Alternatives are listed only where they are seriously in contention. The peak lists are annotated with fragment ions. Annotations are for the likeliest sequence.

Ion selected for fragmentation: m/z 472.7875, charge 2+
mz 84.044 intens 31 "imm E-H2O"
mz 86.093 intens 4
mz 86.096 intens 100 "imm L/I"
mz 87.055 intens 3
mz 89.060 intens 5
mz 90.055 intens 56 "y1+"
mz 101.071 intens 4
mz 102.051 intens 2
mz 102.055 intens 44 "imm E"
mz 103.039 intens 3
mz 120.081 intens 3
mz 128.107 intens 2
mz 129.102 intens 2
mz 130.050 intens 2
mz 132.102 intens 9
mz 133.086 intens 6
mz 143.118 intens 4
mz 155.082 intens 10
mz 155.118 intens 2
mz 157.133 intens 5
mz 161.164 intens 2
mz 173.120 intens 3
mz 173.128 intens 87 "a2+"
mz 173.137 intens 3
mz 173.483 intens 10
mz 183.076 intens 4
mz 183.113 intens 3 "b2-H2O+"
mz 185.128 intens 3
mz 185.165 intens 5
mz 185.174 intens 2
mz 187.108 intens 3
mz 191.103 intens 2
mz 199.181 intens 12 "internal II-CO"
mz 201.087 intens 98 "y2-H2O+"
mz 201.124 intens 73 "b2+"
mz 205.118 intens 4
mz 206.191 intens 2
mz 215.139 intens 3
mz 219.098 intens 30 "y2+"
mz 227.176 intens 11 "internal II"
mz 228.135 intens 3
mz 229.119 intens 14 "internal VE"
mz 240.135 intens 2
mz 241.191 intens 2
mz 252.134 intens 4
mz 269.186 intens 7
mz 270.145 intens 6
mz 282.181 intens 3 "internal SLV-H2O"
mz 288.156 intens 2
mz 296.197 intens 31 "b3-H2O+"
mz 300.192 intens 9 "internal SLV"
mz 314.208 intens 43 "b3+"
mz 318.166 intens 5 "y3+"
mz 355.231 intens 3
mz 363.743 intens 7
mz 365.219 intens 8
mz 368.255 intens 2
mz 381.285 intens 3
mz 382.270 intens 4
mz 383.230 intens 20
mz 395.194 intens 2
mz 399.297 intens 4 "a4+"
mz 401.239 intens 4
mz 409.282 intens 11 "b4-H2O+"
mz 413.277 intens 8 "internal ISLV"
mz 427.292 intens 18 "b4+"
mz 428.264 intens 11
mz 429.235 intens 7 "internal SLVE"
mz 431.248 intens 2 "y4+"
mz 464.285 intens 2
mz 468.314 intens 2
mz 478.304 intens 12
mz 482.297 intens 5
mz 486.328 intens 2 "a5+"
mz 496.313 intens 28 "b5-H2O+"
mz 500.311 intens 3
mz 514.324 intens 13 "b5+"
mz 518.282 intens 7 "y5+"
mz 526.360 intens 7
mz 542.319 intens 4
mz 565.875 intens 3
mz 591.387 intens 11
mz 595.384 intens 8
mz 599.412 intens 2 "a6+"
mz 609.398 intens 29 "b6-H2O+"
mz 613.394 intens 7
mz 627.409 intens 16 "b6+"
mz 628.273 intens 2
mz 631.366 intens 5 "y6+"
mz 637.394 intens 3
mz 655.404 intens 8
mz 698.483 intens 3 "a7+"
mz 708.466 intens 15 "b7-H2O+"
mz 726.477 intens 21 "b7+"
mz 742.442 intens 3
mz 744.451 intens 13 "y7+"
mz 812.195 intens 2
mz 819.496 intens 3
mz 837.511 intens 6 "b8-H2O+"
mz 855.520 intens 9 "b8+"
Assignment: SIIISLVEA (confidence 99%)
Mods: none | Molecular formula: C43H77N9O14 | Calculated mass: 943.5590 Da | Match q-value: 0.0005 | Source protein: Protein fem-1 homolog B (FEM1B, Q9UK73) | Position in protein: 554-562 | Taxon: Homo sapiens | Stretches of unproven order: S1-I2

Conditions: Material from Homo sapiens was analysed. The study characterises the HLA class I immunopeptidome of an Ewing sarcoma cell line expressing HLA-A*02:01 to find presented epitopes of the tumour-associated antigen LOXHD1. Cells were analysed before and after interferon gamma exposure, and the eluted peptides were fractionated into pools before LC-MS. Conditions of this sample: run type: fraction series; strain: SK-N-MC expressing HLA-A*02:01; material: cells; health: Ewing sarcoma; treatment: interferon gamma; dose: 100 IU/mL; time: 24 h; extract: HLA class I peptides (bb7.2 immunoprecipitation); fraction: 2. Was there a digestion step? No, the peptides were measured without protease treatment. Fragment spectra were generated by HCD and measured on Orbitrap Fusion.